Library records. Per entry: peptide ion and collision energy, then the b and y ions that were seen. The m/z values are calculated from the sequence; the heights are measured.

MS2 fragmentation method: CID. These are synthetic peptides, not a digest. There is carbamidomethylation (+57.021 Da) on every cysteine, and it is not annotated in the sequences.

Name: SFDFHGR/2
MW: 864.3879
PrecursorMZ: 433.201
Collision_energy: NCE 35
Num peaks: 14
175.1190 5 y1
232.1404 19 y2
235.1077 25 b2
258.6375 10 y4(2+)
316.1510 49 y5(2+)
317.6346 3 b5(2+)
350.1347 31 b3
369.1993 31 y3
389.6852 25 y6(2+)
497.2031 2 b4
516.2678 43 y4
631.2947 100 y5
634.2620 8 b5
691.2834 2 b6

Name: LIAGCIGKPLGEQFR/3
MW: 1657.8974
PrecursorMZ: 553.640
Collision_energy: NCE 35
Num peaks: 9
227.1754 5 b2
515.2646 1 b5
516.2853 5 y9(2+)
540.8154 1 b11(2+)
572.8273 2 y10(2+)
652.8427 1 y11(2+)
681.3533 9 y12(2+)
716.8719 100 y13(2+)
773.4139 4 y14(2+)

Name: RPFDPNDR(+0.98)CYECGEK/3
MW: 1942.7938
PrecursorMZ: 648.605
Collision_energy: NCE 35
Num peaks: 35
254.1611 8 b2
258.6319 4 b4(2+)
276.1554 2 y2
311.6287 2 y5(2+)
333.1768 9 y3
364.1797 3 b6(2+)
393.1603 11 y6(2+)
401.2296 3 b3
421.6932 25 b7(2+)
473.1757 37 y7(2+)
493.2075 25 y4
500.2358 45 b8(2+)
516.2565 46 b4
551.7183 23 y8(2+)
580.2511 43 b9(2+)
609.2317 26 y9(2+)
613.3093 12 b5
622.2501 51 y5
661.7828 19 b10(2+)
714.7795 24 y11(2+)
726.3041 15 b11(2+)
727.3522 23 b6
772.2930 6 y12(2+)
785.3134 65 y6
806.3194 17 b12(2+)
834.8301 4 b13(2+)
842.3792 21 b7
845.8272 4 y13(2+)
894.3536 3 y14(2+)
899.3514 41 b14(2+)
945.3441 100 y7
999.4643 6 b8
1102.4292 4 y8
1159.4949 1 b9
1217.4562 2 y9

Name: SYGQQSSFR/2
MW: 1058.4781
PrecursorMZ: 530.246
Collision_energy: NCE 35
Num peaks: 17
175.1190 2 y1
251.1026 21 b2
308.1241 4 b3
322.1874 6 y2
376.6879 3 y6(2+)
405.1987 12 y7(2+)
409.2194 13 y3
436.1827 8 b4
486.7303 9 y8(2+)
496.2514 25 y4
564.2413 8 b5
624.3100 32 y5
651.2733 3 b6
738.3053 1 b7
752.3686 8 y6
809.3900 100 y7
885.3737 2 b8

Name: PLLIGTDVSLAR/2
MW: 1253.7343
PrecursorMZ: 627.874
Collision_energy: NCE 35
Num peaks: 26
211.1441 24 b2
246.1561 3 y2
324.2282 40 b3
330.6874 1 y6(2+)
359.2401 5 y3
381.2112 4 y7(2+)
409.7220 21 y8(2+)
437.3122 23 b4
446.2722 9 y4
466.2640 5 y9(2+)
494.3337 9 b5
522.8060 5 y10(2+)
545.3406 9 y5
579.3481 2 y11(2+)
595.3813 11 b6
660.3675 12 y6
710.4083 6 b7
761.4152 20 y7
809.4767 4 b8
818.4366 100 y8
896.5088 3 b9
931.5208 50 y9
1009.5928 2 b10
1044.6047 45 y10
1080.6299 3 b11
1157.6888 4 y11

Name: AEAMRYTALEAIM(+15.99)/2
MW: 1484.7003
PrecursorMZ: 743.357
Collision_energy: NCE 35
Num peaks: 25
272.1241 1 b3
279.1373 21 y2
350.1744 28 y3
479.2170 40 y4
504.2526 7 b9(2+)
559.2657 10 b5
568.7739 16 b10(2+)
592.3011 22 y5
604.2924 69 b11(2+)
607.7990 2 y10(2+)
643.3176 6 y11(2+)
660.8345 66 b12(2+)
663.3382 19 y6
707.8389 3 y12(2+)
722.3290 8 b6
764.3859 6 y7
823.3767 25 b7
894.4138 32 b8
927.4492 5 y8
1007.4979 100 b9
1083.5503 2 y9
1136.5405 83 b10
1207.5776 56 b11
1214.5908 1 y10
1320.6616 60 b12

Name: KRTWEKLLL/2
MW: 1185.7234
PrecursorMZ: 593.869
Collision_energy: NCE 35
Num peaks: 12
245.1860 4 y2
285.2033 1 b2
415.2376 5 b6(2+)
471.7796 24 b7(2+)
486.3650 5 y4
528.3217 100 b8(2+)
529.8215 5 y8(2+)
572.3303 5 b4
701.3729 5 b5
829.4679 7 b6
942.5519 8 b7
1055.6360 1 b8

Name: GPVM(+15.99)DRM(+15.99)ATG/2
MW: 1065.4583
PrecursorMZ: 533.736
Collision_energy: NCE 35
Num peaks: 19
155.0815 3 b2
177.0870 9 y2
248.1241 2 y3
254.1499 10 b3
395.1595 2 y4
401.1853 9 b4
410.1780 6 b7(2+)
445.6966 39 b8(2+)
456.6993 9 y8(2+)
496.2204 100 b9(2+)
505.2257 9 y9(2+)
516.2123 52 b5
551.2606 11 y5
666.2875 16 y6
672.3134 5 b6
813.3229 28 y7
819.3488 5 b7
890.3859 27 b8
912.3914 7 y8

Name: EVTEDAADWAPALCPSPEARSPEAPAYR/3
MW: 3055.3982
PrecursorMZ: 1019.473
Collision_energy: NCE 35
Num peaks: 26
506.2722 1 y4
559.2911 2 y10(2+)
577.3093 3 y5
645.2726 1 b6
672.3387 5 y12(2+)
716.3098 3 b7
764.3812 25 y14(2+)
803.4046 2 y7
831.3367 4 b8
844.3965 35 y15(2+)
890.4366 1 y8
900.9385 3 y16(2+)
936.4571 2 y17(2+)
984.9835 100 y18(2+)
1088.4531 14 b10
1113.5416 22 y20(2+)
1171.0552 19 y21(2+)
1206.5737 15 y22(2+)
1240.5554 1 b23(2+)
1242.0923 3 y23(2+)
1299.6057 7 y24(2+)
1364.1271 2 y25(2+)
1369.6271 4 b13
1414.6509 4 y26(2+)
1464.1851 1 y27(2+)
1529.6577 2 b14

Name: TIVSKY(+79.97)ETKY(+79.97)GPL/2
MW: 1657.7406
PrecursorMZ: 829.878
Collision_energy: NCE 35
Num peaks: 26
286.1761 9 y3
314.2074 8 b3
401.2395 6 b4
501.7308 3 b8(2+)
529.3344 11 b5
565.7140 3 y8(2+)
565.7783 3 b9(2+)
629.7615 16 y9(2+)
657.3008 25 y5
673.2775 83 y10(2+)
687.2932 20 b10(2+)
715.8038 19 b11(2+)
722.8117 100 y11(2+)
758.3484 37 y6
764.3303 21 b12(2+)
772.3641 43 b6
779.3537 19 y12(2+)
887.3911 9 y7
901.4067 30 b7
1002.4543 18 b8
1130.4207 62 y8
1258.5156 10 y9
1345.5477 15 y10
1373.5790 7 b10
1430.6005 40 b11
1444.6161 5 y11

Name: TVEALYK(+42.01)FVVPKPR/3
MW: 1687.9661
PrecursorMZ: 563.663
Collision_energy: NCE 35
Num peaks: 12
201.1234 5 b2
298.6976 5 y5(2+)
330.1660 2 b3
401.2031 2 b4
497.3195 2 y4
506.8188 3 y8(2+)
514.2871 2 b5
588.3504 12 y9(2+)
644.8925 7 y10(2+)
680.4110 14 y11(2+)
744.9323 100 y12(2+)
1093.5928 2 b9

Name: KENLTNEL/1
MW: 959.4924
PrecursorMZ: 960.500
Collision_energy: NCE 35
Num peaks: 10
372.1878 7 b3
375.1874 1 y3
476.2351 4 y4
485.2718 17 b4
586.3195 33 b5
589.3192 4 y5
700.3624 34 b6
703.3621 14 y6
829.4050 100 b7
832.4047 4 y7